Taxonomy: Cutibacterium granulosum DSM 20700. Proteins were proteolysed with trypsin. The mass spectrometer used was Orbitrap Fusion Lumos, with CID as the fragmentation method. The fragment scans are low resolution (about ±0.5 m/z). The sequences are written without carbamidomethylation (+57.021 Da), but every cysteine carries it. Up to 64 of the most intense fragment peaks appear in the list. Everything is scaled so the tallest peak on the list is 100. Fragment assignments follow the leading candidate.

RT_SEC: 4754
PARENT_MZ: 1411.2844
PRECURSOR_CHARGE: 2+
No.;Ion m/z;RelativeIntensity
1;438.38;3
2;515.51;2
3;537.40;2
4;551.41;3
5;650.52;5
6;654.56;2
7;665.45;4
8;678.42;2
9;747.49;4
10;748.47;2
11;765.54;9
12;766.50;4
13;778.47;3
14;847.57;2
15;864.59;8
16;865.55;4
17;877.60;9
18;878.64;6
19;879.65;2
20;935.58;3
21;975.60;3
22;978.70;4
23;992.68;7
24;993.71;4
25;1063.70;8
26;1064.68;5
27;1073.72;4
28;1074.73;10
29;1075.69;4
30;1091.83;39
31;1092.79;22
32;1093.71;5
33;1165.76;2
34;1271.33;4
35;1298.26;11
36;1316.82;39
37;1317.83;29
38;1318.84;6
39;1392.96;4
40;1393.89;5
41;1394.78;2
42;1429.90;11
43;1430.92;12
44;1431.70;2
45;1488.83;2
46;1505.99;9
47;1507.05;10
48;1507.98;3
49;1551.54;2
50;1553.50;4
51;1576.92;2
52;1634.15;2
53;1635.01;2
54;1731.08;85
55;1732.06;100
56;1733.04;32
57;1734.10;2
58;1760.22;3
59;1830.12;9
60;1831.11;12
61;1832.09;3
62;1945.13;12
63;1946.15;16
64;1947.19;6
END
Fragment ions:
515.51  y5
678.42  y6
935.58  y8
1063.70  y9
1316.82  y12
1429.90  y13
1576.92  y14
1731.08  y16
1830.12  y17
1945.13  y18
438.38  b4
537.40  b5
665.45  b6
778.47  b7
877.60  b8
992.68  b9
1091.83  b10
1392.96  b13
1505.99  b14
975.60  b9-NH3
1073.72  b10-H2O
1074.73  b10-NH3
878.64  b8 isotope
993.71  b9 isotope
1064.68  y9 isotope
1075.69  b10-NH3 isotope
1092.79  b10 isotope
1317.83  y12 isotope
1430.92  y13 isotope
1507.05  b14 isotope
1732.06  y16 isotope
1831.11  y17 isotope
1946.15  y18 isotope
Shortlist:
- NIPLVQLVDVPGFLPGVQQEYGGIIR (99%)
Theoretical neutral mass: 2820.5538 Da
Share of listed intensity explained: 77%
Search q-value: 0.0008
Stretches of unproven order: N1-L4, P11-G12, P15-V17, Q19-E20, G22-R26